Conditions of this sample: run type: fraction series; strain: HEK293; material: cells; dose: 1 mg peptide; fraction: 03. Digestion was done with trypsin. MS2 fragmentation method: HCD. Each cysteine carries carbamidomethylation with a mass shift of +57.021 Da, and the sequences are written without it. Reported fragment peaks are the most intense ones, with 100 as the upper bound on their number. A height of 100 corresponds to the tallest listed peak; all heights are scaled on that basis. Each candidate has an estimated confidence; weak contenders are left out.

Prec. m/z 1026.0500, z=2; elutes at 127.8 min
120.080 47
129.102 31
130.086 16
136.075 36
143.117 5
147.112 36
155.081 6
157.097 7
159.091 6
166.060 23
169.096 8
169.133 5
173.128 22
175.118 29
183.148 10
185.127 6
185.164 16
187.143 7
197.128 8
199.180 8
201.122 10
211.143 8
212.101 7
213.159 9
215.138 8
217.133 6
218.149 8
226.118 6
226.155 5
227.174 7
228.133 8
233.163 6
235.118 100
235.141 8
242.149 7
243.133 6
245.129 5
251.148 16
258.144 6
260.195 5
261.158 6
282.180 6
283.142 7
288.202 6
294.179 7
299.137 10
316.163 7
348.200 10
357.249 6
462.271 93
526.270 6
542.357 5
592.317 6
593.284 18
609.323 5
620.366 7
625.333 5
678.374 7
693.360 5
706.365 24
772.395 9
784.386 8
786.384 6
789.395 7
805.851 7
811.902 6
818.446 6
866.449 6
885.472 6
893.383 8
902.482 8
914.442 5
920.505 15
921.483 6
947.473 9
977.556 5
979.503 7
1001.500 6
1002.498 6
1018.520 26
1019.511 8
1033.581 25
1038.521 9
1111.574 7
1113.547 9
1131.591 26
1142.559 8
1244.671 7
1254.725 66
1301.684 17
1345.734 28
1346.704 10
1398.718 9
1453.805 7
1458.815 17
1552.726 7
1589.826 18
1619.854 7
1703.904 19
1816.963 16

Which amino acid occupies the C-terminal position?
K = lysine.

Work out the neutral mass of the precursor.
2050.085 Da; that is (m/z − 1.00728) times 2.

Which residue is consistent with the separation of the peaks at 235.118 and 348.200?
Peak-to-peak difference 113.082; matches leucine or isoleucine (L/I), residue mass 113.084.

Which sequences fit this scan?
  PHINMLTILAEENLPFAK	99%

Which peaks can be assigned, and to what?
120.080 -> immonium F, 129.102 -> y1-H2O, 130.086 -> y1-NH3, 147.112 -> y1, 183.148 -> LP-CO internal, 185.127 -> LA internal, 187.143 -> LT-CO internal, 197.128 -> LT-H2O internal, 199.180 -> IL-CO internal, 201.122 -> y2-NH3, 211.143 -> LP internal, 215.138 -> LT internal, 218.149 -> y2, 227.174 -> IL internal, 228.133 -> IN internal, 235.118 -> b2, 245.129 -> ML internal, 251.148 -> HI internal, 316.163 -> PFA internal, 348.200 -> b3, 462.271 -> y4, 593.284 -> b5, 678.374 -> a6, 706.365 -> b6, 789.395 -> b7-H2O, 818.446 -> y7, 902.482 -> b8-H2O, 920.505 -> b8, 947.473 -> y8, 1001.500 -> y9-NH3, 1002.498 -> y9-NH3 isotope, 1018.520 -> y9, 1033.581 -> b9, 1131.591 -> y10, 1244.671 -> y11, 1345.734 -> y12, 1458.815 -> y13, 1589.826 -> b14, 1703.904 -> y15, 1816.963 -> y16

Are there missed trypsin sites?
The peptide contains none.

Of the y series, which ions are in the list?
y1, y2, y4, y7, y8, y9, y10, y11, y12, y13, y15 and y16.

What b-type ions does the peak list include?
b2, b3, b5, b6, b8, b9 and b14.